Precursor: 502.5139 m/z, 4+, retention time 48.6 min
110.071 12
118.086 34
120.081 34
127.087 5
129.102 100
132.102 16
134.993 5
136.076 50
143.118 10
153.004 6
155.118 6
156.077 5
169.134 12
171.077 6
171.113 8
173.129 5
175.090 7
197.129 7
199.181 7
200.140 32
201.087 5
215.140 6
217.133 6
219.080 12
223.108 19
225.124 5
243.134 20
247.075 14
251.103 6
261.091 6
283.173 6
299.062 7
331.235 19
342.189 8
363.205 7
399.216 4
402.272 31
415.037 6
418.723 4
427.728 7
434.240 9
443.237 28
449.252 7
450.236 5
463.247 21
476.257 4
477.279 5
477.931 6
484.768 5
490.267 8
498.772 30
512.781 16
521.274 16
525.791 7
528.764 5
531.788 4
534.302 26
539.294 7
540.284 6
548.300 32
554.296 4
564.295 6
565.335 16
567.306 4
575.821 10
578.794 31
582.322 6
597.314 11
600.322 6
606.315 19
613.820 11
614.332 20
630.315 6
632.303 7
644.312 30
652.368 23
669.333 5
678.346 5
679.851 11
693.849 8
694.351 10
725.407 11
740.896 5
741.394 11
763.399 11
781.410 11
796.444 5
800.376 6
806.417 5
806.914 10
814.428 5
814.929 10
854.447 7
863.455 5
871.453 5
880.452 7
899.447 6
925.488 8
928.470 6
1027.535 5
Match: ANRTPGKEAVAMESYAKAL - near certain, 99%
Formula: C86H143N25O28S; Calculated monoisotopic mass: 2006.0255 Da; Precursor error: +0.5 ppm; Explained intensity: 32%; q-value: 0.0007; Protein match: T-complex protein 1 subunit beta (CCT2, P78371); Organism: Homo sapiens; Neutral mass: 2006.026 Da; Residues the ladder does not order: A1-R3, P5-G6, K17-A18
Fragment assignments: {"y1": 132.102, "y3": 331.235, "y4": 402.272, "y5": 565.335, "y5²⁺": 283.173, "y6": 652.368, "y7": 781.410, "b3": 342.189, "b4": 443.237, "b6": 597.314, "b7": 725.407, "b7²⁺": 363.205, "b8": 854.447, "b8²⁺": 427.728, "b9": 925.488, "b9²⁺": 463.247, "b10²⁺": 512.781, "b11²⁺": 548.300, "b12²⁺": 613.820, "b13²⁺": 678.346, "y7-H2O": 763.399, "b8-H2O²⁺": 418.723, "b11-H2O²⁺": 539.294, "b13-H2O²⁺": 669.333, "internal-YAKA": 434.240, "internal-SYAK": 450.236, "internal-PGKEAV": 582.322, "imm Y": 136.076}

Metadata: The study's record names Escherichia coli and Homo sapiens. The study asks whether proteasome-derived peptides act as antimicrobial defense peptides and how proteasome composition changes during bacterial infection. A549 lung epithelial cells were infected with Salmonella enterica for 1 or 4 hours in triplicate and analysed by whole-cell shotgun proteomics, peptidomics of proteasome-derived peptides (MAPP) and proteasome pull-down proteomics. Experimental condition: strain: A549; material: cells. Prep note: protease digestion skipped. MS/MS on Orbitrap Exploris 480, fragmentation by HCD.